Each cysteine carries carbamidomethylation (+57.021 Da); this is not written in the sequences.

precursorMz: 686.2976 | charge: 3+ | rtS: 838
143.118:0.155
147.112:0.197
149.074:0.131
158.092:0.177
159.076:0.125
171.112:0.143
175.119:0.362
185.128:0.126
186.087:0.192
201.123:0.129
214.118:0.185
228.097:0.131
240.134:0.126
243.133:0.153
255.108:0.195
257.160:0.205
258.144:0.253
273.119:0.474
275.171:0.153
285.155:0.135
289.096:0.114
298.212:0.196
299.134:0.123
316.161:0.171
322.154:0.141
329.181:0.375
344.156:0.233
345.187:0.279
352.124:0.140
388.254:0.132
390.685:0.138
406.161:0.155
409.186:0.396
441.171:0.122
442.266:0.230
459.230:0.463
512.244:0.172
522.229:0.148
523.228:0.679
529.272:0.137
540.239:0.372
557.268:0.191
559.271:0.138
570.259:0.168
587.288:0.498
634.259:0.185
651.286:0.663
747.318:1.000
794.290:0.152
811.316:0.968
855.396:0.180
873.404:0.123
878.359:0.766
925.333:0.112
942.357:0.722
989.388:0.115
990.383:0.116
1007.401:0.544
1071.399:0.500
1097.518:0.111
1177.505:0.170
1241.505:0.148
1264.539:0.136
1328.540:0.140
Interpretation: ASNAGGVATSGLEMCQNSM(+15.99)R
P(correct): 0.99
Modified residues: oxidation on M19 | Molecular formula: C78H133N27O32S3 | Monoisotopic mass: 2055.8772 Da | Cleavages seen: 15 of 19 | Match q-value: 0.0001 | Protein's organism: Acetivibrio thermocellus | Neutral mass: 2055.871 Da
Labelled peaks: 747.318 y6-CH4SO+ | 811.316 y6+ | 878.359 y7-CH4SO+ | 942.357 y7+ | 523.228 y4+ | 651.286 y5+ | 1007.401 y8-CH4SO+ | 1071.399 y8+ | 587.288 y5-CH4SO+ | 273.119 b3+ | 459.230 y4-CH4SO+ | 409.186 y3+ | 329.181 internal-GVAT | 540.239 b7-NH3+ | 175.119 y1+ | 345.187 y3-CH4SO+ | 258.144 internal-SGL | 344.156 b4+ | 255.108 b3-H2O+ | 186.087 internal-NA | 557.268 b7+ | 214.118 internal-GGV | 634.259 y5-NH3+ | 855.396 b11-H2O+ | 158.092 y1-NH3+ | 316.161 a4+ | 1177.505 y10-CH4SO+ | 143.118 internal-VA-CO | 406.161 y6++ | 243.133 internal-LE | 794.290 y6-NH3+ | 1241.505 y10+ | 171.112 internal-VA | 322.154 y2+ | 1328.540 y11+ | 529.272 a7+ | 1264.539 y11-CH4SO+ | 285.155 internal-AGGV | 240.134 internal-SGL-H2O | 159.076 b2+ | 873.404 b11+ | 441.171 b6-NH3+ | 289.096 internal-CQ | 925.333 y7-NH3+ | 1097.518 b13-H2O+

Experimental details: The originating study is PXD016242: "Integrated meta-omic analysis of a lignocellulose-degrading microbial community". Digested with trypsin. Precursors were fragmented using HCD; instrument: Q Exactive.